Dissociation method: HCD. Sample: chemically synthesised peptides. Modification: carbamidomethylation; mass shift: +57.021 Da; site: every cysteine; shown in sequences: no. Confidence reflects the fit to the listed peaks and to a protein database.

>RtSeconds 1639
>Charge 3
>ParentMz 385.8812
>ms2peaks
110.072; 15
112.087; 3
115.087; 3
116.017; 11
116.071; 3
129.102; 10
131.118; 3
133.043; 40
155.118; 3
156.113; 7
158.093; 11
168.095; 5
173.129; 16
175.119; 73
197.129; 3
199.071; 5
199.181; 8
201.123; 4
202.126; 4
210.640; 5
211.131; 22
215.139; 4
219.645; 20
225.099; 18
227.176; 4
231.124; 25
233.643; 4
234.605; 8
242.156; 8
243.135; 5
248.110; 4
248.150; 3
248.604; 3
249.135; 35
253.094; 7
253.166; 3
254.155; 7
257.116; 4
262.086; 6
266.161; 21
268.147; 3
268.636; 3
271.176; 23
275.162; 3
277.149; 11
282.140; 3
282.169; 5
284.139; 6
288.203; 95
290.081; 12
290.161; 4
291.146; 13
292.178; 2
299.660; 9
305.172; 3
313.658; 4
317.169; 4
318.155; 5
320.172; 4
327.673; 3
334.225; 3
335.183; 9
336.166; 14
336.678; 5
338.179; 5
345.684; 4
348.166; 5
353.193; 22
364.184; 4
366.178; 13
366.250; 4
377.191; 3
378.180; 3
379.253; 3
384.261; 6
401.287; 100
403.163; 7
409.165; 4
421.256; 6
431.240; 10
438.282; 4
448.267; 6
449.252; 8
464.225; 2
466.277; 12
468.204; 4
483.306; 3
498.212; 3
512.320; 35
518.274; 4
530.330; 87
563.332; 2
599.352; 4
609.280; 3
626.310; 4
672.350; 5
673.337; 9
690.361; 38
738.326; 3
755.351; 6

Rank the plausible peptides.
KHSLCELLR
Probability: 99%

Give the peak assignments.
175.119: y1, 288.203: y2, 401.287: y3, 530.330: y4, 690.361: y5, 345.684: y5 2+, 266.161: b2, 353.193: b3, 466.277: b4, 233.643: b4 2+, 626.310: b5, 313.658: b5 2+, 755.351: b6, 378.180: b6 2+, 158.093: y1-NH3, 271.176: y2-NH3, 384.261: y3-NH3, 512.320: y4-H2O, 672.350: y5-H2O, 673.337: y5-NH3, 336.678: y5-H2O 2+, 248.150: b2-H2O, 249.135: b2-NH3, 335.183: b3-H2O, 336.166: b3-NH3, 168.095: b3-H2O 2+, 448.267: b4-H2O, 449.252: b4-NH3, 609.280: b5-NH3, 738.326: b6-NH3, 438.282: a4, 173.129: internal SL-CO, 199.181: internal LL-CO, 201.123: internal SL, 215.139: internal EL-CO, 225.099: internal HS, 227.176: internal LL, 243.135: internal EL, 262.086: internal CE-CO, 290.081: internal CE, 403.163: internal LCE, 498.212: internal HSLC, 110.072: imm(H), 112.087: imm(R-NH3), 133.043: imm(C(cam))

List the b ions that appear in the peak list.
b2, b3, b4, b5 and b6.

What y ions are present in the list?
y1, y2, y3, y4 and y5.

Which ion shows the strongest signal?
It is y3 at m/z 401.287: the last 3 residues (LLR), charge 1+.